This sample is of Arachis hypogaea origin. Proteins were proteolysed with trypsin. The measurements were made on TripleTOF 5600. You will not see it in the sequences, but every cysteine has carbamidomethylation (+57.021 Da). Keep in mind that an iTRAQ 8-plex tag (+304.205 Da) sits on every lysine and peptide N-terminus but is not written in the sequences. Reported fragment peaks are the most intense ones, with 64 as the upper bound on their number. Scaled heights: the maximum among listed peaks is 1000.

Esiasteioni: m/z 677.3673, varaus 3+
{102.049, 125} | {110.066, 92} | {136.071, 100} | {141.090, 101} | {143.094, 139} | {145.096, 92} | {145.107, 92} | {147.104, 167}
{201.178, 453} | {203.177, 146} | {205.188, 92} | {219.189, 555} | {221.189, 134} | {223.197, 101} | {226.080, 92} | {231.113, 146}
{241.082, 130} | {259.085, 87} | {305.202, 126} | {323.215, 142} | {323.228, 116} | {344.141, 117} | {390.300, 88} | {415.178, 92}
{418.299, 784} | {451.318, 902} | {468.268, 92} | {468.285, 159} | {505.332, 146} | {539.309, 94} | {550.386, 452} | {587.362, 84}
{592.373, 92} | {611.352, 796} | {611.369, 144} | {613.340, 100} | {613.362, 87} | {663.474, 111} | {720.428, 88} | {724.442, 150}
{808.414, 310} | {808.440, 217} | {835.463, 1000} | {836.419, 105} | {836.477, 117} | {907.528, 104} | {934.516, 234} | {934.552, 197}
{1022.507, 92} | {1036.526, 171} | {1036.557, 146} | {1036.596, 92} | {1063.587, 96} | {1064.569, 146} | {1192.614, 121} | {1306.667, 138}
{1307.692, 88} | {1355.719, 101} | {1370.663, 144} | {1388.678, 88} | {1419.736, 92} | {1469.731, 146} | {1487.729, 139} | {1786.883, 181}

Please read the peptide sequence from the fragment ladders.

The 3+ precursor at m/z 677.3673 corresponds to a neutral mass of 2029.080 Da.

Here is the y series, read from the C-terminus and starting from water plus a proton (19.018):
y1 451.318: +432.300 = K(+304.21)
y2 611.352: +160.034 = C(+57.02)
y3 724.442: +113.090 = L/I
The gap from the last y ion to the whole peptide (MH+) is 1305.65, which corresponds to a gap, not read here

b series | from N-terminus | start H+ (1.007):
b1 418.299: +417.292 = L/I with the terminal +304.21
b2 505.332: +87.033 = S
b3 592.373: +87.041 = S
b4 720.428: +128.055 = Q
b5 835.463: +115.035 = D
b6 934.516: +99.053 = V
b8 1192.614: +258.098 = possibly E + E
b9 1306.667: +114.053 = N
b10 1419.736: +113.069 = L/I
From the last b ion up to MH+ less water: 592.34 = perhaps C(+57.02) + K(+304.21) (order unknown)

Partial sequence: LSSQDV[gap 258.098]NLCK. L stands for leucine or isoleucine, which have the same mass.

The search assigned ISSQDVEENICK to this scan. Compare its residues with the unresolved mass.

258.098: EE, 258.085 by calculation
Whole peptide: calculated 2029.061 Da, measured 2029.080.

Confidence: 99%
Peaks accounted for: b5 (835.463), y1 (451.318), y2 (611.352), b1 (418.299), b6 (934.516), y3 (724.442), b2 (505.332), b9 (1306.667), b8 (1192.614), b10 (1419.736), b3 (592.373), a1 (390.300), b4 (720.428)